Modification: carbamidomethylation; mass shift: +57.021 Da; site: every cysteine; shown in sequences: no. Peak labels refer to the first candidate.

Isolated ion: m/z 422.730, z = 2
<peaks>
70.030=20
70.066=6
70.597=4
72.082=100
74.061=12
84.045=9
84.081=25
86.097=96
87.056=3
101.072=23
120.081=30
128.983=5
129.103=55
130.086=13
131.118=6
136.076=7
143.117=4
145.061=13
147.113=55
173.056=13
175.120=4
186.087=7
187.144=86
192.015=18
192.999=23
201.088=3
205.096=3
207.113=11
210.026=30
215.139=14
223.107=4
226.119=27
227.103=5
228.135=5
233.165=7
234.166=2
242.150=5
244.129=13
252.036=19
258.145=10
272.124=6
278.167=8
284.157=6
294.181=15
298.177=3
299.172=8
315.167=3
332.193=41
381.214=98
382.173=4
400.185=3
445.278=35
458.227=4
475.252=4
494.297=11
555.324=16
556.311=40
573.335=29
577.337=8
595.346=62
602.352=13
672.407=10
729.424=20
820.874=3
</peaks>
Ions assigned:
y1 147.113
y3 332.193
y4 445.278
y5 573.335
y6 672.407
y7 729.424
b2 173.056
b3 272.124
b4 400.185
y1-H2O 129.103
y1-NH3 130.086
y2-NH3 258.145
y3-NH3 315.167
y5-NH3 556.311
b4-H2O 382.173
a2 145.061
a3 244.129
internal-GQ 186.087
internal-VQ 228.135
internal-QI 242.150
internal-QIG 299.172
V immonium 72.082
Q-NH3 immonium 84.045
K-NH3 immonium 84.081
L/I immonium 86.097
Q immonium 101.072
Plausible peptides:
1. N(deam)GVQIGQK (very high, 99%)
Modified residues: deamidation on N1
Elemental formula: C35H61N11O13
Explained intensity: 51%
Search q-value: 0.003
Source protein: Amino acid/amide ABC transporter substrate-binding protein, HAAT family (SAMN05444388_105126, A0A1M5NUA1)
Location: 127-134
Precursor neutral mass: 843.445 Da
Order not shown by the fragments: G6-Q7

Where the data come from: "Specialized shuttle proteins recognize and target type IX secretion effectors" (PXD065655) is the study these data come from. The sample was prepared from Flavobacterium johnsoniae. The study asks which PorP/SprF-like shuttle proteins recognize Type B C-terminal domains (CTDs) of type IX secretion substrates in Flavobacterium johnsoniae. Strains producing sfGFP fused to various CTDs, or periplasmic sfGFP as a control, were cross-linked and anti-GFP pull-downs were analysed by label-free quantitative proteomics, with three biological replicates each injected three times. The sample: strain: CJ1827 (streptomycin-resistant derivative of ATCC 17061); material: cell lysate; medium: Casitone Yeast Extract (CYE); extract: anti-GFP co-immunoprecipitation after DSSO cross-linking. Protein cleavage by trypsin. Acquisition was done on Q Exactive Plus. Fragment m/z values are singly charged equivalents where a charge could be assigned, and as recorded otherwise.